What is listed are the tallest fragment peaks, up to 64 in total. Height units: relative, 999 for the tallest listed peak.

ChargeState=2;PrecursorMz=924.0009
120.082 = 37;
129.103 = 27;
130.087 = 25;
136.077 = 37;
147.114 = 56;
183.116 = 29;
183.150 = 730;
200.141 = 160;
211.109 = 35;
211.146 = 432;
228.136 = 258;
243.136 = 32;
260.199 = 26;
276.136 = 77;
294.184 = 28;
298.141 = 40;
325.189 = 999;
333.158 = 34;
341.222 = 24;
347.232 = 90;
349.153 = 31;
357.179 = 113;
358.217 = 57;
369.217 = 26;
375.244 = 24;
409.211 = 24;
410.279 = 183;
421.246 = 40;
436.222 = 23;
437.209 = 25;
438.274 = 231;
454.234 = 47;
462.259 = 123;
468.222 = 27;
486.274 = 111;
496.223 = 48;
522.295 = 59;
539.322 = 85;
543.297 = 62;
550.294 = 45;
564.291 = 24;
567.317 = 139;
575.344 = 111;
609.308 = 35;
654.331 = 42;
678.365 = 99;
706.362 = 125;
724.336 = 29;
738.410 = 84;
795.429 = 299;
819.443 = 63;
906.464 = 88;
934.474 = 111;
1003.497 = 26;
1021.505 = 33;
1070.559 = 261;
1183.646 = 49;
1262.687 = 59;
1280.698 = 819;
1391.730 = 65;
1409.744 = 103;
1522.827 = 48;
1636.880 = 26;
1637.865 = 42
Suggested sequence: PINLEPIFQGYIDSLK
Estimated confidence: 99%
Other possibilities: none found
PTMs: none | Chemical formula: C87H135N19O25 | Calculated monoisotopic mass: 1845.9877 Da | Precursor error: -0.2 ppm | Backbone bonds with an ion: 13 of 15 | Order not shown by the fragments: P1-I2, F8-Q9
Labelled peaks: {"120.082": "Imm-F", "129.103": "y1-H2O+", "130.087": "y1-NH3+", "136.077": "Imm-Y", "147.114": "y1+", "183.150": "a2+", "200.141": "internal IN-CO", "211.146": "b2+", "228.136": "internal IN", "243.136": "internal LE", "260.199": "y2+", "276.136": "internal FQ", "325.189": "b3+", "333.158": "internal FQG", "341.222": "internal INL", "347.232": "y3+", "349.153": "internal QGY", "357.179": "internal NLE", "358.217": "internal PIF", "410.279": "a4+", "421.246": "b4-NH3+", "438.274": "b4+", "454.234": "internal NLEP", "462.259": "y4+", "486.274": "internal PIFQ", "496.223": "internal FQGY", "539.322": "a5+", "543.297": "internal PIFQG", "550.294": "b5-NH3+", "567.317": "b5+", "575.344": "y5+", "706.362": "internal PIFQGY", "738.410": "y6+", "795.429": "y7+", "906.464": "y8-NH3+", "1070.559": "y9+", "1183.646": "y10+", "1262.687": "y11-H2O+", "1280.698": "y11+", "1391.730": "y12-H2O+", "1409.744": "y12+", "1522.827": "y13+", "1636.880": "y14+"}

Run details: Taxon: Homo sapiens. Sample conditions: strain: Jurkat clone E6-1; material: cells; medium: RPMI-1640 with 10% FBS. Peptides were generated by digestion with trypsin. MS used: Q Exactive. Fragment m/z values are singly charged equivalents where a charge could be assigned, and as recorded otherwise.